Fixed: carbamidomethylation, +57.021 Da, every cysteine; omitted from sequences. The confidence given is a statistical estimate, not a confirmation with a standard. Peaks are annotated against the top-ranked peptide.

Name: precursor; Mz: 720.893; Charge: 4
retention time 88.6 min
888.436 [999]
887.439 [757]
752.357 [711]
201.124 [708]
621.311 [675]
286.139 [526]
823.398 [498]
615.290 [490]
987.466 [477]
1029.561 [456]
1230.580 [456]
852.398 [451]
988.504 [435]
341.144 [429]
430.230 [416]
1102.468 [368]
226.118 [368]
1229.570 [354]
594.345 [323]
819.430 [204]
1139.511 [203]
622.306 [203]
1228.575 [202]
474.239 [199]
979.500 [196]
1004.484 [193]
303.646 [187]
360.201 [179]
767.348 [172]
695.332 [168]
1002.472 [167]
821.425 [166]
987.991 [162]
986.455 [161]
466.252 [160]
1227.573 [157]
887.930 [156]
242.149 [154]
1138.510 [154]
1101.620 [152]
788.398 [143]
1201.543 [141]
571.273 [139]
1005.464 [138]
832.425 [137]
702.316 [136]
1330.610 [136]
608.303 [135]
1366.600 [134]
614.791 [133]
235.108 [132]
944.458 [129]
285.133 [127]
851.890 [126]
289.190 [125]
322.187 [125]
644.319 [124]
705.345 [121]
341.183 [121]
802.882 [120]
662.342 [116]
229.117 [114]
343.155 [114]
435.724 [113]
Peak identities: 285.13 b2; 430.23 y4; 767.35 b7-H2O; 819.43 y7; 1029.56 y9
Best candidate: HFADKADIELLEIKDIPIFNKPADK
Confidence: 60%
Other contenders: none close
Neutral mass: 2879.543 Da
Further peaks fit a co-eluting peptide: SVDSSIQIQVDYAGSFGDAAK (3+), giving 608.30 y6; 695.33 y7; 752.36 y8; 823.40 y9; 986.46 y10

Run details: Derived from Streptococcus mutans serotype C. Experimental condition: material: cytoplasmic membrane; medium: Terleckyj defined medium; genotype: srtA deletion. Enzyme used for proteolysis: trypsin. MS/MS acquired on Q Exactive HF.